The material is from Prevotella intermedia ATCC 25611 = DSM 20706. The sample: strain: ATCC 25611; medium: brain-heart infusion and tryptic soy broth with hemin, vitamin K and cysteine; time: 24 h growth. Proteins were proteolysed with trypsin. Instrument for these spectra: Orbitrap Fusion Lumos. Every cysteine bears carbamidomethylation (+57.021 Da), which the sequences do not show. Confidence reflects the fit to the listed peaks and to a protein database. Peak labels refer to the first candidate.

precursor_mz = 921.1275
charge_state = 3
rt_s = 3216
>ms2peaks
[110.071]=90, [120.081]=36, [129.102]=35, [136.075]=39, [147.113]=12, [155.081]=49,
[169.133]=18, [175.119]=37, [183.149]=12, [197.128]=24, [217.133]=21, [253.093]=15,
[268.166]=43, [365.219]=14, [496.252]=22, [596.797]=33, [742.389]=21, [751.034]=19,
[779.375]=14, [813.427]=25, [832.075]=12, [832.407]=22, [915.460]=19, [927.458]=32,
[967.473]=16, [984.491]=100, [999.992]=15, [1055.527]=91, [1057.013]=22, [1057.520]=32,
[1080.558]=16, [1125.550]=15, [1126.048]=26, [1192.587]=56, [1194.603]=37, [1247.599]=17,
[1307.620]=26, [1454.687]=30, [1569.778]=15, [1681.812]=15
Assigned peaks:
ion	m/z
y1+	175.12
y4+	496.25
y6+	742.39
y7+	813.43
y8+	927.46
y9+	984.49
y10+	1055.53
y11+	1192.59
y11++	596.80
y12+	1307.62
y13+	1454.69
y15+	1681.81
y18++	999.99
y19++	1057.01
y20++	1125.55
y22++	1247.60
y22+++	832.08
b2+	155.08
b3+	268.17
b4+	365.22
b9+	967.47
b10+	1080.56
b11+	1194.60
b14+	1569.78
y15-H2O++	832.41
precursor-NH3+++	915.46
int(DH)	253.09
Imm-H	110.07
Imm-F	120.08
Imm-Y	136.08
y19++ 13C	1057.52
y20++ 13C	1126.05
Proposed sequence: (+26)-AGLPFHNGFLNIFDHAGNAFVSAYR
P(correct): 0.85
Also possible: something unlisted 0.15
PTMs: an acetaldehyde adduct on the N-terminus
Theoretical neutral mass: 2760.3561 Da
Precursor error: +1.7 ppm
Cleavages seen: 19 of 24
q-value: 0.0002